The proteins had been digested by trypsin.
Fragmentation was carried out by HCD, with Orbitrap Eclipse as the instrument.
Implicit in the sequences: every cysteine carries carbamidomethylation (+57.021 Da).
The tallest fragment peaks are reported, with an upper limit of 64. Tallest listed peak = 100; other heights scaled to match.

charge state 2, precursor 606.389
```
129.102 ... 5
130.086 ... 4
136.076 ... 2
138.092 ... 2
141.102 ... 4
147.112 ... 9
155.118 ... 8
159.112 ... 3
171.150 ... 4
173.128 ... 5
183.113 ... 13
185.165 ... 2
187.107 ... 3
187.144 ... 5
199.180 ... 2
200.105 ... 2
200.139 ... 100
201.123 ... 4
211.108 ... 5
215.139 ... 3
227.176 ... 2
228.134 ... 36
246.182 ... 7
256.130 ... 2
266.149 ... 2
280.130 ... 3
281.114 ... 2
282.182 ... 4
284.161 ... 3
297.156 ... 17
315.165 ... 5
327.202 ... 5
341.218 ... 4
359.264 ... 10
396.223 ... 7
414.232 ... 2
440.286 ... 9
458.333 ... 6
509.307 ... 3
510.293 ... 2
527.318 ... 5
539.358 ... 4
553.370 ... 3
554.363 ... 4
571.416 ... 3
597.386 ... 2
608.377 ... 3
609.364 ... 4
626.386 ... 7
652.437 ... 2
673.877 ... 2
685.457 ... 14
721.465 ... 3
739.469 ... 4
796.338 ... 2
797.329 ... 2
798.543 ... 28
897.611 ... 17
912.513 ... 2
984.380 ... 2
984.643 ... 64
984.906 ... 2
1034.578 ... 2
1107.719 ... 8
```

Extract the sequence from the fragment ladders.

Converting the precursor at m/z 606.389 (2+) to neutral mass gives 1210.763 Da.

y ions: C-terminus first, starting mass water plus a proton (19.018):
y1 147.112: +128.094 = K
y2 246.182: +99.070 = V
y3 359.264: +113.082 = L/I
y4 458.333: +99.069 = V
y5 571.416: +113.083 = L/I
y6 685.457: +114.041 = N
y7 798.543: +113.086 = L/I
y8 897.611: +99.068 = V
y9 984.643: +87.032 = S
Step from the last y ion to MH+: 227.13 = a mass that would fit A + R, or L/I + N, or Q + V

The b-ion series, read from the N-terminus, with a start of 1.007 (one proton):
b2 228.134: +227.127 = a mass that would fit A + R, or L/I + N, or Q + V
b3 315.165: +87.031 = S
b4 414.232: +99.067 = V
b5 527.318: +113.086 = L/I

These steps get as far as [227.127 Da]SVLNLVLVK, leaving the gaps open. L stands for leucine or isoleucine, which have the same mass.

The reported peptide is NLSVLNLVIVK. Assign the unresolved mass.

NL accounts for the 227.127 gap (calc. 227.127).
The peptide's calculated mass is 1210.765 Da.

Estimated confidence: secure, 99%
Peak identities:
y1-18	129.10
y1-17	130.09
y1	147.11
int(SV-28)	159.11
int(LS-28)	173.13
int(LS-18)	183.11
int(SV)	187.11
a2	200.14
int(LS)	201.12
b2-17	211.11
b2	228.13
y2	246.18
b3-18	297.16
b3	315.17
int(VLN)	327.20
int(LNL)	341.22
y3	359.26
b4-18	396.22
b4	414.23
int(VLNL)	440.29
y4	458.33
b5-18	509.31
b5-17	510.29
b5	527.32
y5	571.42
p-18^2+	597.39
y6	685.46
y7	798.54
y8	897.61
y9	984.64